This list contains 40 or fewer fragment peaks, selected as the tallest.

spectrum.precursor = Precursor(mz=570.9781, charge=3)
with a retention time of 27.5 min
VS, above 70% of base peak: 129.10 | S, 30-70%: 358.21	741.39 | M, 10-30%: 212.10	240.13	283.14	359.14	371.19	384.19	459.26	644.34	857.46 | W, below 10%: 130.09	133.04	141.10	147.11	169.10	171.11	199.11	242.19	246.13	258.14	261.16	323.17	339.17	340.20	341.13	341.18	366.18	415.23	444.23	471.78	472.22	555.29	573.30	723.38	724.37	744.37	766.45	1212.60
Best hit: IKEKPTC[Carbamidomethyl]IPANTPNK (near certain)
Chemical formula: C74H127N21O23S
Monoisotopic mass: 1709.9134 Da
Precursor mass error: -0.6 ppm
Explained intensity: 88%
Bonds covered: 10 of 14
Measured neutral mass: 1709.912 Da
Residues whose order the peaks leave open: I1-K2, E3-K4, P5-C7
Interpreted peaks:
147.11	y1
261.16	y2
358.21	y3
459.26	y4
573.30	y5
644.34	y6
741.39	y7
1212.60	y11
242.19	b2
857.46	b7
129.10	y1-H2O
130.09	y1-NH3
340.20	y3-H2O
341.18	y3-NH3
555.29	y5-H2O
723.38	y7-H2O
724.37	y7-NH3
141.10	internal-PA-CO
169.10	internal-PA
171.11	internal-PT-CO
199.11	internal-PT
212.10	internal-PN
240.13	internal-KE-H2O
258.14	internal-KE
283.14	internal-PAN
341.13	internal-PTC[Carbamidomethyl]-H2O
359.14	internal-PTC[Carbamidomethyl]
384.19	internal-PANT
472.22	internal-PTC[Carbamidomethyl]I
133.04	imm C(cam)

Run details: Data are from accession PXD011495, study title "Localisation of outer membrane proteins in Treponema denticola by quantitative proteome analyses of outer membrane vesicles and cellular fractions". The origin of the sample is Treponema denticola ATCC 35405. Sample conditions: strain: ATCC 35405. The proteins had been digested by trypsin. The data come from Q Exactive.